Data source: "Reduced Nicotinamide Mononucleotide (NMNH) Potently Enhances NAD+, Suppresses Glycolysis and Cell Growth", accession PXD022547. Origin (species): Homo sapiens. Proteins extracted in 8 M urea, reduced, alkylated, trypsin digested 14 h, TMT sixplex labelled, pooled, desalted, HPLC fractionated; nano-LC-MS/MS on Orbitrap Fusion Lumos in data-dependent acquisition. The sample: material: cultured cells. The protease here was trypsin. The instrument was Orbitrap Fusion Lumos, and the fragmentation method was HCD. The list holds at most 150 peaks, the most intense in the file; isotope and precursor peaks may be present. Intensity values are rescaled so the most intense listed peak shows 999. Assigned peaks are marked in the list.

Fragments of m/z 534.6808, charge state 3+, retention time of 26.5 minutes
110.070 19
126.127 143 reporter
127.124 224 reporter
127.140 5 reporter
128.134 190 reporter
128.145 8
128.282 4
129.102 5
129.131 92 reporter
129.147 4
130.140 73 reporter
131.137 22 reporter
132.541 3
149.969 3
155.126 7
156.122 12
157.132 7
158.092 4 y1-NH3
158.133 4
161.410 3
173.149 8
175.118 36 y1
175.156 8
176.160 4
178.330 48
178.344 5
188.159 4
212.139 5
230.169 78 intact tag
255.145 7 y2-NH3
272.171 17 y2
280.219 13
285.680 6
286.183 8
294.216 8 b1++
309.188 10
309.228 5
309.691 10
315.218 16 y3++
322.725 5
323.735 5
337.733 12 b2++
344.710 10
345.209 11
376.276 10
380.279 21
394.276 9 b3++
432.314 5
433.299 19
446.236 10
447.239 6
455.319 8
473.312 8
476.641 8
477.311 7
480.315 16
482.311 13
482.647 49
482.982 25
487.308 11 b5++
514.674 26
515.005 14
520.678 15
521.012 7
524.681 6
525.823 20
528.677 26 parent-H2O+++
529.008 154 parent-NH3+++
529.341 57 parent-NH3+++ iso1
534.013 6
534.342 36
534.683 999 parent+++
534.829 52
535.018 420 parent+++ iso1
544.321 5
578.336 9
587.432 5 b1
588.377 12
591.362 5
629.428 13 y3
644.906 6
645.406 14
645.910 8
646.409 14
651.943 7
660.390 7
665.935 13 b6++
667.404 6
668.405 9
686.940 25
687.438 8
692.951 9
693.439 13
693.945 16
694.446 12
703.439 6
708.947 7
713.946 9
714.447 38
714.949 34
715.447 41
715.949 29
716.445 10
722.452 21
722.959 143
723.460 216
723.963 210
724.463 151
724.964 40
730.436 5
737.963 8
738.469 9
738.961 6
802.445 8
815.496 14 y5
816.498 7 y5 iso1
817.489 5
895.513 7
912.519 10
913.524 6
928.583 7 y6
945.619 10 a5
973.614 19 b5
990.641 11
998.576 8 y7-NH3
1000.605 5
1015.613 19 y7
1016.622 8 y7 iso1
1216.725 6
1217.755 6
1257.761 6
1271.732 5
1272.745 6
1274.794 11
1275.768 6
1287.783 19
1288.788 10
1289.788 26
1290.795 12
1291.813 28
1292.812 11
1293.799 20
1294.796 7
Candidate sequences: {"(tmt)-K(tmt)SLGEK(tmt)PR": "very strong, 99%"}
Chemical formula: C63[13C]12H131N16[15N]3O18; Precursor error: -1.7 ppm; Matched intensity: 57%; Cleavages seen: 6 of 7; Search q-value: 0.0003; Taxon: Homo sapiens; Residues the ladder does not order: G4-E5